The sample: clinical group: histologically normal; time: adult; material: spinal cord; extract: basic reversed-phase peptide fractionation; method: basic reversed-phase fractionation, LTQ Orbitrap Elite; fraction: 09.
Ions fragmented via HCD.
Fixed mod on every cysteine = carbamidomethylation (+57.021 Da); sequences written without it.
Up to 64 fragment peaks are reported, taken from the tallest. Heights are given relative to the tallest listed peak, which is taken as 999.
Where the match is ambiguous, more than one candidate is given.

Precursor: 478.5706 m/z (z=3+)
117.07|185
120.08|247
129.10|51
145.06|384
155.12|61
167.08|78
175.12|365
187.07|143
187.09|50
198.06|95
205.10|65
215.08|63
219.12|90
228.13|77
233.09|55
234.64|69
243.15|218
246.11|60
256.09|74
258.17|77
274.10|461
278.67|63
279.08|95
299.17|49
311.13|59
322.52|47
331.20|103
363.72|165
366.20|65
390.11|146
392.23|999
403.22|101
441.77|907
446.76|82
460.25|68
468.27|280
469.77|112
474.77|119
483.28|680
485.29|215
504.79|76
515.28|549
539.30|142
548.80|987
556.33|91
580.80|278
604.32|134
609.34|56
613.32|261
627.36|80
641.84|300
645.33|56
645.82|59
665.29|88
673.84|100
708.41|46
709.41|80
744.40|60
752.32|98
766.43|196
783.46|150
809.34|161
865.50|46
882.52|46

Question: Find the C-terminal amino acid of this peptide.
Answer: R = arginine.

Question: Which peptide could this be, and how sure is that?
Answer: SGEMM[Oxidation]VGGLAPGRR
Confidence in the match: 98%

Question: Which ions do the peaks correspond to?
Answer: 117.07 a2+; 145.06 b2+; 175.12 y1+; 187.07 int GE; 228.13 int GGL; 234.64 y4-NH3++; 243.15 y4++; 246.11 a3+; 256.09 b3-H2O+; 274.10 b3+; 278.67 y5++; 279.08 int MM[Oxidation]; 299.17 int GGLA; 363.72 y7++; 392.23 y8++; 441.77 y9++; 468.27 y4-NH3+; 483.28 y10-CH4SO++; 485.29 y4+; 515.28 y10++; 539.30 y5-NH3+; 548.80 y11-CH4SO++; 556.33 y5+; 580.80 y11++; 613.32 y12-CH4SO++; 641.84 y13-CH4SO++; 645.33 y12++; 645.82 y12++ 13C; 673.84 y13++; 709.41 y7-NH3+; 766.43 y8-NH3+; 783.46 y8+; 865.50 y9-NH3+; 882.52 y9+

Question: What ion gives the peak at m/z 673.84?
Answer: You are looking at y13++ at m/z 673.84, which corresponds to the last 13 residues (GEMMVGGLAPGRR), charge 2+.